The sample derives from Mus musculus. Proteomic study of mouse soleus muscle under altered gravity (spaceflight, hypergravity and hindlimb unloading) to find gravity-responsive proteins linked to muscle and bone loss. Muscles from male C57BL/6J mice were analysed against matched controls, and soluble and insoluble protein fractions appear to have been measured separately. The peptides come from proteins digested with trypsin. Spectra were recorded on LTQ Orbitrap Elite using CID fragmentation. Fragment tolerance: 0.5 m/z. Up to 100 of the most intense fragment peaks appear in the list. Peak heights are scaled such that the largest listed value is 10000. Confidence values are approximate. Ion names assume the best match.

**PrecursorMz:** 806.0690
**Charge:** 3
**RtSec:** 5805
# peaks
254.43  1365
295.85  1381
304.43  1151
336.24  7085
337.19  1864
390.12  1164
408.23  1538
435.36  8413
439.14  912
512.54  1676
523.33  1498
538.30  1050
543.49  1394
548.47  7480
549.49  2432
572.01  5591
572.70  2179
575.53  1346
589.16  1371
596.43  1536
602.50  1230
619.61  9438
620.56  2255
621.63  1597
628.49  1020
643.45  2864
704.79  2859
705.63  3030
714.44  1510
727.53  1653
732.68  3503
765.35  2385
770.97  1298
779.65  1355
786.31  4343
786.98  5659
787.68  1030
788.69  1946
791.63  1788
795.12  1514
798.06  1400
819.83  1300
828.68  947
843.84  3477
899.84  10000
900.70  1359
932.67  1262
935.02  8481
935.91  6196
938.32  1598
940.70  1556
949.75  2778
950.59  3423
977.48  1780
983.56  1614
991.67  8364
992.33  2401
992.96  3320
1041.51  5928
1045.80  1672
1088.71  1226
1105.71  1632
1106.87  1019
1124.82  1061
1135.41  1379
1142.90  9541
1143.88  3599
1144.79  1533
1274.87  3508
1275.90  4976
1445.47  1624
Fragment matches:
mz,ion
819.83,y7
1045.80,y9 +PE
1142.90,y10 +P
572.01,y10++
786.31,y13++ +YHE
899.84,y15++ +LL
935.02,y16++ +A
991.67,y17++ +L
1041.51,y18++ +V
1105.71,y19++ +E
336.24,b2 +(carb)-YE
435.36,b3 +V
548.47,b4 +L
619.61,b5 +A
732.68,b6 +L
1274.87,b10
549.49,b4 iso1
620.56,b5 iso1
1143.88,y10 iso1
What it could be: {"(carb)-YEVLALLYHEPPEDDKASQR": "90%"}
Modifications: carbamylation on the N-terminus
Theoretical neutral mass: 2415.1707 Da
Bonds covered: 10 of 19
Protein: Calsequestrin-1 (Casq1, O09165)
Position in protein: 64-83
Neutral mass: 2415.185 Da
Stretches of unproven order: Y8-E10, P12-E13, D14-R20